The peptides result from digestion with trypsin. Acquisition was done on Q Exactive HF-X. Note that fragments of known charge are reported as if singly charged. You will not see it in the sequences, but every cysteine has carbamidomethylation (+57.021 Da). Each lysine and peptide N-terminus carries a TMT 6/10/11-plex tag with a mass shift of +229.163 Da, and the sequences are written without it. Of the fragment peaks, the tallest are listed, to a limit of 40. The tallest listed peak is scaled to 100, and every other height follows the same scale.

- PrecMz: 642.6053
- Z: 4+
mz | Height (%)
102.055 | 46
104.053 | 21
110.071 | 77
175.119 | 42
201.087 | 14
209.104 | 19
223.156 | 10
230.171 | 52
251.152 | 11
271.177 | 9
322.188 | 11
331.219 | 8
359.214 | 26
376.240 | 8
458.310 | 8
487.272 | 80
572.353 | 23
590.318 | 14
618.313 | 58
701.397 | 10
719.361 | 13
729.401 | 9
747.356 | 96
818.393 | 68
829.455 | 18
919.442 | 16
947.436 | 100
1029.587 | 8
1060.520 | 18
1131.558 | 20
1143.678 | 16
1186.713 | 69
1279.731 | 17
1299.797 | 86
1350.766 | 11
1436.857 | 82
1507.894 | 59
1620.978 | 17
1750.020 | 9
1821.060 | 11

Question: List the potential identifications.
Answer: EQMEAEIAHLKQENGILR
Confidence: almost certain

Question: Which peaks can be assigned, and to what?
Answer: y1 (175.119); y4 (458.310); y5 (572.353); y6 (701.397); y7 (829.455); y8 (1186.713); y9 (1299.797); y10 (1436.857); y11 (1507.894); y12 (1620.978); y13 (1750.020); y14 (1821.060); b1 (359.214); b2 (487.272); b3 (618.313); b4 (747.356); b5 (818.393); b6 (947.436); b7 (1060.520); b8 (1131.558); y2-NH3 (271.177); a1 (331.219); a3 (590.318); a4 (719.361); a6 (919.442); int(EA) (201.087); int(AH) (209.104); int(HL-CO) (223.156); int(HL) (251.152); int(IAH) (322.188); imm E (102.055); imm M (104.053); imm H (110.071); intact tag (230.171)